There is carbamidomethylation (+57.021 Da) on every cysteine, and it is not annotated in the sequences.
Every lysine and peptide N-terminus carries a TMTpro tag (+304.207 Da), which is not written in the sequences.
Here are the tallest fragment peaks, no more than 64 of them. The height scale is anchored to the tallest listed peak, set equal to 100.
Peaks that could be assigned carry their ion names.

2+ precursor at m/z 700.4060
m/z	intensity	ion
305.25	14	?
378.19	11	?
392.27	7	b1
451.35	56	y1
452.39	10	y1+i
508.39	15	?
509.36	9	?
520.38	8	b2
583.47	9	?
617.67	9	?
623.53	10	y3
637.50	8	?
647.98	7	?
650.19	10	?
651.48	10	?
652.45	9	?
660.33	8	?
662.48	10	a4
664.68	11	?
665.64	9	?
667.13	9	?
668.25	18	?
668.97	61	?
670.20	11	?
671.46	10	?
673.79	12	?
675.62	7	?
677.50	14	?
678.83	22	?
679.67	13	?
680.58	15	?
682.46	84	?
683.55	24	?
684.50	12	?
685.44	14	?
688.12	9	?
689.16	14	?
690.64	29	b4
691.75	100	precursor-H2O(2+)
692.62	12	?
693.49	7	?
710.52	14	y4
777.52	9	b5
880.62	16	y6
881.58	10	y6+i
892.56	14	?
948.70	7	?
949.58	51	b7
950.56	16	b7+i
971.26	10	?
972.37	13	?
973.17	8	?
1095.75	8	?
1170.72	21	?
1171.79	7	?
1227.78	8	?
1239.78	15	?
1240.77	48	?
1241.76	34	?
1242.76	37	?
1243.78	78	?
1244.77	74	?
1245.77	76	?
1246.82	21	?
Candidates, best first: {"SQGLSGDK": "very likely"}
Modifications: only the fixed ones
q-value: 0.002
Protein match: Plakophilin-3 (PKP3, Q9Y446)
Protein's organism: Homo sapiens
Neutral mass: 1398.797 Da
Order not shown by the fragments: G3-L4, G6-D7

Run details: The biological material was derived from Homo sapiens. The sample: strain: HEK293A; material: cells; extract: streptavidin pulldown of biotinylated proteins; multiplexed conditions: Galphaq(Q209L)-TurboID, Galphaq(wild type)-TurboID, TurboID-CaaX control. Proteins were cut into peptides with trypsin. These are CID spectra acquired on Orbitrap Fusion. Expect fragment mass errors of up to 0.5 m/z.